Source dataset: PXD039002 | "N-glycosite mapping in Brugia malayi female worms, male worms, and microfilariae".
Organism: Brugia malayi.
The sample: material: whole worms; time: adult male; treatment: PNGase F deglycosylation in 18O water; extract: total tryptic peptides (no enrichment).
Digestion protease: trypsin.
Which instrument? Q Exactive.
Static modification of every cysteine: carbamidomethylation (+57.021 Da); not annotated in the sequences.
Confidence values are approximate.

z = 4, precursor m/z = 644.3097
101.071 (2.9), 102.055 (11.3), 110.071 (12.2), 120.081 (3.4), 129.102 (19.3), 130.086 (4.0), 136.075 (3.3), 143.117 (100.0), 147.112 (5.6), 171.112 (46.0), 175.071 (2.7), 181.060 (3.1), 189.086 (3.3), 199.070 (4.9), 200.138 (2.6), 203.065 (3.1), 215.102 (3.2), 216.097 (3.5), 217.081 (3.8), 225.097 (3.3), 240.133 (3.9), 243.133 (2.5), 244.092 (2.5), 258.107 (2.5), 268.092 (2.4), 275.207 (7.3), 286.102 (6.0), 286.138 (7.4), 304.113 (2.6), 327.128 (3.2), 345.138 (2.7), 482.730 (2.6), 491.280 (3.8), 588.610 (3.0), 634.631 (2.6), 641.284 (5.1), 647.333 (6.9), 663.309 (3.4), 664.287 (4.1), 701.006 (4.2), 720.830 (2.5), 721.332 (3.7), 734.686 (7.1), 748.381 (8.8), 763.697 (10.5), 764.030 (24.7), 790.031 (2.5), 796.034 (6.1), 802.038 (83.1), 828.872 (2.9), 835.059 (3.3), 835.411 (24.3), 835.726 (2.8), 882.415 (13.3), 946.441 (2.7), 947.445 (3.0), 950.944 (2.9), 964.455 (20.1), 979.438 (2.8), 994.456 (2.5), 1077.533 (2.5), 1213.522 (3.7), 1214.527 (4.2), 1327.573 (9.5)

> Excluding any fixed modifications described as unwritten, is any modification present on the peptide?
The answer is no.

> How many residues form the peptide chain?
25 residues in total.

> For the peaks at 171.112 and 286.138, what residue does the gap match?
Difference 115.026, in line with aspartate (D) (residue mass 115.027).

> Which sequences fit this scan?
AVDSTLSHPSATSENIESGAESEKK [0.99]

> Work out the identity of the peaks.
* 102.055 = imm E
* 110.071 = imm H
* 129.102 = y1-H2O
* 130.086 = y1-NH3
* 143.117 = a2
* 147.112 = y1
* 171.112 = b2
* 175.071 = DS-CO internal
* 189.086 = ST internal
* 199.070 = SE-H2O internal
* 203.065 = DS internal
* 215.102 = VD internal
* 216.097 = SGA internal
* 217.081 = SE internal
* 225.097 = SH internal
* 243.133 = IE internal
* 244.092 = EN internal
* 258.107 = GAE internal
* 275.207 = y2
* 286.102 = DST-H2O internal
* 286.138 = b3
* 304.113 = DST internal
* 345.138 = ESGA internal
* 482.730 = y9²⁺
* 491.280 = y4
* 588.610 = y17³⁺
* 663.309 = y19³⁺
* 701.006 = y20³⁺
* 734.686 = y21³⁺
* 748.381 = y7
* 763.697 = y22³⁺
* 764.030 = y22³⁺ 13C
* 802.038 = y23³⁺
* 835.059 = y24³⁺
* 835.411 = y8
* 882.415 = y17²⁺
* 946.441 = y9-H2O
* 947.445 = y9-H2O 13C
* 950.944 = y18²⁺
* 964.455 = y9
* 994.456 = y19²⁺
* 1077.533 = y10

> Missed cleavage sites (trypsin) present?
1, located after K24.

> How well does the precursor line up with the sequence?
theoretical_mz=644.3096; error=+0.2 ppm.

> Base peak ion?
That's a2 at m/z 143.117, in other words the first 2 residues (AV), charge 1+, minus CO.

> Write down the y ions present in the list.
y1, y2, y4, y7, y8, y9, y10, y17, y18, y19, y20, y21, y22, y23 and y24.